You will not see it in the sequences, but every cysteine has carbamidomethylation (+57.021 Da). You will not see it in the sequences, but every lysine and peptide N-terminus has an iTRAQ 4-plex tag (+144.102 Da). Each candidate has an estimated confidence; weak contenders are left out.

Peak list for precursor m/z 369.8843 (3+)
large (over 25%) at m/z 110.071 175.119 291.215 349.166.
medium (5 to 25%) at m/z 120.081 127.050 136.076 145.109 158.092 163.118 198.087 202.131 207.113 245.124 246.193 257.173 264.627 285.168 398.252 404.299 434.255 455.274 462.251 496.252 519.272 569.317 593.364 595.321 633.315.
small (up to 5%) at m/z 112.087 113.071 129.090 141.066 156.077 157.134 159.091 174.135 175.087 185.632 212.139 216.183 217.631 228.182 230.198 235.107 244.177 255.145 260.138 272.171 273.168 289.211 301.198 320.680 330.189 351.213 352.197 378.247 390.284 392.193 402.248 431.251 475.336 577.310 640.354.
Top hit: GM(ox)LGNAIK
Confidence: 99%
Modifications: oxidation on M2; Chemical formula: C42[13C]6H86N12[15N]2O13S; Monoisotopic mass: 1106.6362 Da; Explained intensity: 45%; Residues whose order the peaks leave open: none
Identified fragments:
145.109,whole tag
174.135,a1
202.131,b1
285.168,b2-CH4SO
291.215,y1
349.166,b2
398.252,b3-CH4SO
404.299,y2
434.255,a3
455.274,b4-CH4SO
462.251,b3
475.336,y3
519.272,b4
569.317,b5-CH4SO
633.315,b5
640.354,b6-CH4SO

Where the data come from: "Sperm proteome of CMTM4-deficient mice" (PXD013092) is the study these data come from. This sample is of Mus musculus origin. The sample: material: sperm; itraq mix: Cmtm4 knockout and wild type. Protease: trypsin. The spectra were recorded on Q Exactive.